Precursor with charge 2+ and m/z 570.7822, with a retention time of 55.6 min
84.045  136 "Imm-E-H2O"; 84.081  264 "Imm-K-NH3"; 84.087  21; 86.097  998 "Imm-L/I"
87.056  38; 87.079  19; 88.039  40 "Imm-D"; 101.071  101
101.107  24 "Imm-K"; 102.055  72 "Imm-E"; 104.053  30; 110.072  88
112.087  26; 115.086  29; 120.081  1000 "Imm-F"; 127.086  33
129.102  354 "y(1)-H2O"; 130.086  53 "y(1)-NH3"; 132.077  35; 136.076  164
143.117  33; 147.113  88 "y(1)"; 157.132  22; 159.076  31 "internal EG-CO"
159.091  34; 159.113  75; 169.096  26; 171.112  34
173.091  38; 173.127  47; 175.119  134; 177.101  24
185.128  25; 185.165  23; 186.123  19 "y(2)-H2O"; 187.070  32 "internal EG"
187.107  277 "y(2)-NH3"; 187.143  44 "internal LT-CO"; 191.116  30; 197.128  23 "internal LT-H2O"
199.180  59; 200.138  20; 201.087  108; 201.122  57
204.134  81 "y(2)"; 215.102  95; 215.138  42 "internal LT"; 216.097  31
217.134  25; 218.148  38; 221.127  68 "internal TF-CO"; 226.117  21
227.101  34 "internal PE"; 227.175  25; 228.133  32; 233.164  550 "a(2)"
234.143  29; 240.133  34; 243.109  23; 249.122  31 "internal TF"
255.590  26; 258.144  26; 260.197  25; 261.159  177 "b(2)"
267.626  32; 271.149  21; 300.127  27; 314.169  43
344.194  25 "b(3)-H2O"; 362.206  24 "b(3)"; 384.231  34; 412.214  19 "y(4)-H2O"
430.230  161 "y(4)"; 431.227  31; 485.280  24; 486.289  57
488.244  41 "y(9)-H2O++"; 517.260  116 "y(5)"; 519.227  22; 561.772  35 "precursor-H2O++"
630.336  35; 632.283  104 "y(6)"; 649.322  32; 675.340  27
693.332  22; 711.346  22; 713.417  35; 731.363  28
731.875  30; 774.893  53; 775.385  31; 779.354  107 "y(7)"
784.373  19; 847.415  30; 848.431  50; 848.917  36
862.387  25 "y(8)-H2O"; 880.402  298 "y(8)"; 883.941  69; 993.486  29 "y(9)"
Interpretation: FLTFDSPEGK - 0.99
Precursor error: -0.0 ppm | Share of listed intensity explained: 68% | Taxon: Homo sapiens | Observed mass: 1139.550 Da | Order not fixed by the main ion series: P7-E8

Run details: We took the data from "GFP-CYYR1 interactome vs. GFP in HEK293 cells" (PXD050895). In terms of species, the sample is from Homo sapiens. Recorded for this sample: strain: HEK293; material: cell lysate; extract: GFP-Trap affinity pull-down. For digestion, trypsin was used. Fragmentation by HCD; spectra measured on Q Exactive HF-X.